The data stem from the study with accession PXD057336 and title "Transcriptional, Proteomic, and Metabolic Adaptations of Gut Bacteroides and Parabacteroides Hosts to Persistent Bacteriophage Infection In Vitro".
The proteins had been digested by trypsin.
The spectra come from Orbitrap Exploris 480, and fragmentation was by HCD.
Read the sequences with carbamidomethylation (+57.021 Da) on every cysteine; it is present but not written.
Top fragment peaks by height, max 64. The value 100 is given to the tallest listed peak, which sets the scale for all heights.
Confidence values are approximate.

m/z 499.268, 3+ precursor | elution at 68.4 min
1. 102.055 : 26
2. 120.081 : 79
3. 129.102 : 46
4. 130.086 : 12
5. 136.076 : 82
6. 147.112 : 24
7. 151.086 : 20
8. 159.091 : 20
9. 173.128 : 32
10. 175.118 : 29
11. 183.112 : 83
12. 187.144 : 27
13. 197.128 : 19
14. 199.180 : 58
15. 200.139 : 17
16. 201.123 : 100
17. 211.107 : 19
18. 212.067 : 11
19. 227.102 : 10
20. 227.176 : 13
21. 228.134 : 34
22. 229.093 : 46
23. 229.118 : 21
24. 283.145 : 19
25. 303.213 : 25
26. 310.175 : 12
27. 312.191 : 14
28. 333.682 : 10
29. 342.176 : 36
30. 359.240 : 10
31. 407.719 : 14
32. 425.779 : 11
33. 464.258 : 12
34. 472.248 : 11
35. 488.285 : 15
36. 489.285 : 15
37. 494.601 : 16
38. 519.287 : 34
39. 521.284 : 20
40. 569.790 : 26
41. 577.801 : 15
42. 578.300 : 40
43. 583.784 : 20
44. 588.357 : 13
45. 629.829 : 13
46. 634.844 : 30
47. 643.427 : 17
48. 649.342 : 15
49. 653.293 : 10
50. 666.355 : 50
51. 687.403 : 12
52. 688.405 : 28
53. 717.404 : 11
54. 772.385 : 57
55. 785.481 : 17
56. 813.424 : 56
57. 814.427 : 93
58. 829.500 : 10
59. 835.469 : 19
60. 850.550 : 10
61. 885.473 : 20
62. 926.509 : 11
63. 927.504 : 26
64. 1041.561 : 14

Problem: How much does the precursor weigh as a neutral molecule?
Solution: In daltons, 1494.782, from (m/z − 1.00728) × 3.

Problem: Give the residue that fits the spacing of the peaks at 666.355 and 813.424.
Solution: The distance between the peaks is 147.069, which fits the residue mass of phenylalanine (F), 147.068.

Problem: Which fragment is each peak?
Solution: 175.118 = y(1)+ +R | 303.213 = y(2)+ +K | 519.287 = y(4)+ +SE | 666.355 = y(5)+ +F | 333.682 = y(5)++ | 813.424 = y(6)+ +F | 926.509 = y(7)+ +L | 577.801 = y(9)++ +NN | 229.118 = b(2)+ +EV | 211.107 = b(2)-H2O+ | 102.055 = a(1)+ | 201.123 = a(2)+ | 342.176 = INN internal | 120.081 = imm F

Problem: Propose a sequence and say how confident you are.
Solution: EVINNLFFSEKR (prob. 99%)

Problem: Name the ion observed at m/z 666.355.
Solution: mz=666.355; ion=y(5)+; description=the last 5 residues (FSEKR), charge 1+